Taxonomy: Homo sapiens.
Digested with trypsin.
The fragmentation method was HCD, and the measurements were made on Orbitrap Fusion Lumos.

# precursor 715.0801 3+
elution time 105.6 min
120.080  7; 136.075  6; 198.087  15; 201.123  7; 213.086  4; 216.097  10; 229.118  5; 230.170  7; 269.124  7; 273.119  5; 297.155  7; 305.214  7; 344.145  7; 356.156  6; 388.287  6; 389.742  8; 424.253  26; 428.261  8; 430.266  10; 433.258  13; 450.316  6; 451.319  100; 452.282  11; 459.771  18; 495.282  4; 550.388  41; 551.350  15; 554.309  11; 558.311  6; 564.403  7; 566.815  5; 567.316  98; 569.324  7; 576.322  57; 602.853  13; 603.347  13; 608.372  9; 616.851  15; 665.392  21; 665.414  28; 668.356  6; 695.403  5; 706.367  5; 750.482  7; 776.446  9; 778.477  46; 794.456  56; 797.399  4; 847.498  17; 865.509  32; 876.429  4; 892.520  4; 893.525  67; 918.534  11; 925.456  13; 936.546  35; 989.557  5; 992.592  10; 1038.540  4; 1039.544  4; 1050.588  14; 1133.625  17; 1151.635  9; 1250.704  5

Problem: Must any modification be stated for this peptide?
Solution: Yes, record a TMTpro tag on the N-terminus and a TMTpro tag on K15.

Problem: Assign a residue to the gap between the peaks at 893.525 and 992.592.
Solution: Peak-to-peak difference 99.067; matches valine (V), residue mass 99.068.

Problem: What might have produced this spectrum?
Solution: [TMTpro]-FVGGLSANTVVEDVK[TMTpro] - 99%

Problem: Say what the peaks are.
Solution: 451.32: y1 +K[TMTpro], 550.39: y2 +V, 665.41: y3 +D, 794.46: y4 +E, 893.53: y5 +V, 992.59: y6 +V, 452.28: b1 +[TMTpro]-F, 551.35: b2 +V, 608.37: b3 +G, 665.39: b4 +G, 778.48: b5 +L, 865.51: b6 +S, 936.55: b7 +A, 1050.59: b8 +N, 1151.64: b9 +T, 1250.70: b10 +V, 776.45: y4-H2O, 847.50: b6-H2O, 918.53: b7-H2O, 1133.63: b9-H2O, 750.48: a5, 198.09: internal NT-H2O, 201.12: internal LS, 216.10: internal NT, 229.12: internal VE, 273.12: internal SAN, 344.15: internal VED, 120.08: imm. F, 305.21: tag ion

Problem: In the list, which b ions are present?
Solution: b1, b2, b3, b4, b5, b6, b7, b8, b9 and b10.